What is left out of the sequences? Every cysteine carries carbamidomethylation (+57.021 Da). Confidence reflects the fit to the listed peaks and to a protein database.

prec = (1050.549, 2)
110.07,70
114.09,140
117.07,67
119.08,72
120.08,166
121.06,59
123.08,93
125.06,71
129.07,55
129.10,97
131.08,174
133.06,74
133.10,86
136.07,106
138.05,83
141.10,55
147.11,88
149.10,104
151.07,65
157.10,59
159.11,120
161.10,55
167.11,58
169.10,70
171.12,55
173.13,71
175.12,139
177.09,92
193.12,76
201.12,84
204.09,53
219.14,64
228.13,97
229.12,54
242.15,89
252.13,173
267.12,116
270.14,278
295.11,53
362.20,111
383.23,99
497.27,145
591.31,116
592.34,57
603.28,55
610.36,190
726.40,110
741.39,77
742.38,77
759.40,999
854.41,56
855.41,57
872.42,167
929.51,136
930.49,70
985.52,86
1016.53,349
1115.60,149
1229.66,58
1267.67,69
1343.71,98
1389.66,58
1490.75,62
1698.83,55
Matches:
#1 (+42.01)-VQLNLM(+15.99)DLVSGIPATQSQK, probability 85%
Modifications: acetylation on the N-terminus and oxidation on M6 | Formula: C90H154N24O31S | Monoisotopic mass: 2099.0933 Da | Intensity explained: 55% | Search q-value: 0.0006 | Organism: Homo sapiens | Neutral mass: 2099.083 Da | Order taken from the database: V1-Q2, G11-I12, P13-A14, T15-Q16, S17-Q18
Explained peaks: 759.40 is y7 | 1016.53 is y10 | 270.14 is b2 | 610.36 is b5 | 252.13 is b2-H2O | 872.42 is b7 | 1115.60 is y11 | 497.27 is b4 | 114.09 is a1 | 929.51 is y9 | 591.31 is y5 | 362.20 is y3 | 383.23 is b3 | 1343.71 is y13 | 228.13 is int LN | 129.10 is y1-H2O | 242.15 is a2 | 147.11 is y1 | 741.39 is y7-H2O | 742.38 is y7-NH3 | 1490.75 is y14 | 592.34 is b5-H2O | 855.41 is b7-H2O 13C | 854.41 is b7-H2O

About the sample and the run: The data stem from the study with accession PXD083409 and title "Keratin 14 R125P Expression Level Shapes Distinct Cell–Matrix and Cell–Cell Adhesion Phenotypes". The sample was obtained from Homo sapiens. Recorded for this sample: material: integrin adhesion complexes from keratinocytes; time: 72 h culture; extract: DTBP-crosslinked integrin adhesion complex isolation, in-gel trypsin digestion. Proteins were subjected to digestion with trypsin. These spectra were measured on Q Exactive HF.